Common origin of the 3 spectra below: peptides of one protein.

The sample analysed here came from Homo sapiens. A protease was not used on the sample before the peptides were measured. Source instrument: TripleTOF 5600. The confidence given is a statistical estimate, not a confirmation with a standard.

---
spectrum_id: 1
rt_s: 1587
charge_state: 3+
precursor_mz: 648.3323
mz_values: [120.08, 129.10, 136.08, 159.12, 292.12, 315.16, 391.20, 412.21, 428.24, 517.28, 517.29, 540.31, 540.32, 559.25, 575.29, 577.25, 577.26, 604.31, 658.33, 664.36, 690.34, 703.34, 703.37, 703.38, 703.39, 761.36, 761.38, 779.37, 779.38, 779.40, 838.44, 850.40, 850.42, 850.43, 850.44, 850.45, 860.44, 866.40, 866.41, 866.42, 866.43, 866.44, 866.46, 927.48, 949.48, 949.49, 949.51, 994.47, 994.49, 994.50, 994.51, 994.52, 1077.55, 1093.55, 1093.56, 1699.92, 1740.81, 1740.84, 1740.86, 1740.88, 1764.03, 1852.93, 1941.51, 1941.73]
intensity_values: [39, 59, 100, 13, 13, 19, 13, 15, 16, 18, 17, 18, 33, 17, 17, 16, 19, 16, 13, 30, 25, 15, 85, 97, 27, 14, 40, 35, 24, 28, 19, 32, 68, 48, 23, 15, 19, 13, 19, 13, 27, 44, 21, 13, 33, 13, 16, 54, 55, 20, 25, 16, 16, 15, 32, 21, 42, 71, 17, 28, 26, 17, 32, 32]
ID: KPSINYYQVADFKDALA
Reliability: 99%
Could also be: nothing close
Fragment assignments:
imm F	120.08
imm Y	136.08
internal SIN	315.16
internal INY	391.20
y5	517.29
b5	540.32
y6	664.36
b6	703.38
y7-H2O	761.38
y7	779.40
y15-H2O++	850.42
y8	850.43
b7	866.44
b16++	927.48
y9	949.49
b8	994.50
y10	1077.55
b9	1093.56
b15	1740.86

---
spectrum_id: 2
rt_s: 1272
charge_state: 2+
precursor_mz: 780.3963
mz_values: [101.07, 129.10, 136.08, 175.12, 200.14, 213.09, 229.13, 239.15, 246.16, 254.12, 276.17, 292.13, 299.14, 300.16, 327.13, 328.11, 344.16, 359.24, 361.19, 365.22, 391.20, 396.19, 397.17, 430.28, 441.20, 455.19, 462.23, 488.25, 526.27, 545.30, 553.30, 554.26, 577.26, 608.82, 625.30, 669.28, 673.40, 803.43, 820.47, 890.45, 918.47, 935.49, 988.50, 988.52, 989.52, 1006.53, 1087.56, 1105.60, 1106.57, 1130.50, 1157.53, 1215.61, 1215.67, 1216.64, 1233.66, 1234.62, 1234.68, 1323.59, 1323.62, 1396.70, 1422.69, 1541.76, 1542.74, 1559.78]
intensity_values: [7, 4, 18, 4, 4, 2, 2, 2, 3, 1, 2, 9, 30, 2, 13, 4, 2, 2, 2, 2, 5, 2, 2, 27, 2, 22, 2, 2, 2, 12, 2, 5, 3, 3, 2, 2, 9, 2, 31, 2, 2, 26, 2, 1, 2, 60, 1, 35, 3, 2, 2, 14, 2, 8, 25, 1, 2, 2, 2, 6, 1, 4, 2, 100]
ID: YYQVADFKDALAR
Reliability: 99%
Could also be: nothing close
Fragment assignments:
imm Y	136.08
y1	175.12
y2-NH3	229.13
y2	246.16
internal FK	276.17
internal YQ	292.13
a2	299.14
internal DAL	300.16
b2	327.13
y3	359.24
internal YQV	391.20
y4	430.28
b3	455.19
internal YQVA	462.23
a4	526.27
y5	545.30
y10++	553.30
b4	554.26
y11-NH3++	608.82
b5	625.30
y6	673.40
y7-NH3	803.43
y7	820.47
y8-NH3	918.47
y8	935.49
y9-H2O	988.52
y9	1006.53
y10	1105.60
b9	1130.50
y11-NH3	1216.64
y11	1233.66
prec	1559.78

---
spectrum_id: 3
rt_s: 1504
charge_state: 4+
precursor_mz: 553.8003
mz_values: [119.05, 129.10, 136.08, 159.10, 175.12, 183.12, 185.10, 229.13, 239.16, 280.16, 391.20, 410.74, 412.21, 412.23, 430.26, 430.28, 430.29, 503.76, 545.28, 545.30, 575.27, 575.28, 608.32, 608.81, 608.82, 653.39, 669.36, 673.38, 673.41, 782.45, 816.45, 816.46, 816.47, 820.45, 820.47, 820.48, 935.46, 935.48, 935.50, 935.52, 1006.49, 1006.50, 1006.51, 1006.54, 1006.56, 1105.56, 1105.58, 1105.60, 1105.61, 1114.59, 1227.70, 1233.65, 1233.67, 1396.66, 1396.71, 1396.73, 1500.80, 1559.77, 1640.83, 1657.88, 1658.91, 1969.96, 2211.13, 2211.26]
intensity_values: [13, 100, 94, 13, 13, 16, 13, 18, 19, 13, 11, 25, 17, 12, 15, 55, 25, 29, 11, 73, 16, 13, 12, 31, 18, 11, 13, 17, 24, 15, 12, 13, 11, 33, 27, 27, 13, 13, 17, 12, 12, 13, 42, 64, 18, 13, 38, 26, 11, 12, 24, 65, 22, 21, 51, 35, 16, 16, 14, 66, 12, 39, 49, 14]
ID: IKPSINYYQVADFKDALAR
Reliability: 99%
Could also be: nothing close
Fragment assignments:
imm Y	136.08
y1	175.12
y2-NH3	229.13
y7++	410.74
y4	430.28
y9++	503.76
y5	545.30
internal PSINY	575.28
y11-H2O++	608.32
y11-NH3++	608.82
b6	653.39
y6	673.41
b7	816.46
y7	820.47
y8	935.50
y9	1006.54
y10	1105.60
y11	1233.65
y12	1396.73
y13	1559.77

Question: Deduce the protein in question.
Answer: Ribonuclease T2 (RNASET2, O00584).

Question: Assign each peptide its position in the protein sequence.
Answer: IKPSINYYQVADFKDALAR (156-174), KPSINYYQVADFKDALA (157-173), YYQVADFKDALAR (162-174).

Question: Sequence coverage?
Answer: 7% (19 of 256 residues).